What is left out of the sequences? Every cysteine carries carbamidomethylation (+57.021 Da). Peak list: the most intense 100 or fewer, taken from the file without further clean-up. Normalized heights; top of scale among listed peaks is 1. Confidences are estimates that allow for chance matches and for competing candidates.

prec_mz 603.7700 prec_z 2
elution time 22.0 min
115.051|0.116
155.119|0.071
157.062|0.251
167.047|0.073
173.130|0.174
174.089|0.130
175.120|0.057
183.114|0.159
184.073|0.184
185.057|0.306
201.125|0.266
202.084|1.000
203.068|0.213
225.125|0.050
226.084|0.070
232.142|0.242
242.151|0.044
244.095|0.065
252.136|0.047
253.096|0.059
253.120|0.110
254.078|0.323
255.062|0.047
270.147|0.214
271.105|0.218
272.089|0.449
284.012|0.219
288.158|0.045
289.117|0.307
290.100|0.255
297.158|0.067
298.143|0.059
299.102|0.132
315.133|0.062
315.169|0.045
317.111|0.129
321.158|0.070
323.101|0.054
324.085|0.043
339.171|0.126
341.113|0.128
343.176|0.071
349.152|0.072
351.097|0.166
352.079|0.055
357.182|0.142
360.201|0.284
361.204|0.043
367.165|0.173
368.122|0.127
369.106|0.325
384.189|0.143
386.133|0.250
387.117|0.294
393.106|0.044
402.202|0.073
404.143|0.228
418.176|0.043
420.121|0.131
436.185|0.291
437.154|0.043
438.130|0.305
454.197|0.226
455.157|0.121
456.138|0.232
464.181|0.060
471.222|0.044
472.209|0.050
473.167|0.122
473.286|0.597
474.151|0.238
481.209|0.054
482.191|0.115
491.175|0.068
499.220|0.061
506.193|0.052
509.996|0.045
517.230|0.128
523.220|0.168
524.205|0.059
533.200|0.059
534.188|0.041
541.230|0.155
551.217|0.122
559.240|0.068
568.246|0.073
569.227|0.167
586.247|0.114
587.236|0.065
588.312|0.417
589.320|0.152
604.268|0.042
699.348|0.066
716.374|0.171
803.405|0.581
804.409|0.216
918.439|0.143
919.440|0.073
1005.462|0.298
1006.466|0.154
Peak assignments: 202.084 -> b2, 473.286 -> y4, 803.405 -> y7, 272.089 -> b3-NH3, 588.312 -> y5, 289.117 -> b3, 185.057 -> b2-NH3, 1005.462 -> y9, 387.117 -> b4-NH3, 360.201 -> y3, 290.100 -> internal-SDS, 386.133 -> b4-H2O, 232.142 -> y2, 474.151 -> b5-NH3, 404.143 -> b4, 271.105 -> b3-H2O, 804.409 -> y7 M+1, 203.068 -> internal-SD, 184.073 -> b2-H2O, 716.374 -> y6, 1006.466 -> y9 M+1, 589.320 -> y5 M+1, 918.439 -> y8, 357.182 -> internal-QDI, 299.102 -> internal-NSD-H2O, 174.089 -> a2, 317.111 -> internal-NSD, 473.167 -> b5-H2O, 402.202 -> y7^2+, 919.440 -> y8 M+1, 343.176 -> y3-NH3, 491.175 -> b5, 699.348 -> y6-NH3, 244.095 -> internal-QD, 175.120 -> y1, 242.151 -> internal-IQ, 361.204 -> y3 M+1
Assignment: SNSDSQDIQGR, 90%
Mods: none
Formula: C45H75N17O22
Calculated mass: 1205.5273 Da
Error: -1.5 ppm
Matched intensity: 54%
Neutral mass: 1205.525 Da
Residues whose order the peaks leave open: S1-N2

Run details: Sample organism: Homo sapiens. Which fragmentation method? HCD.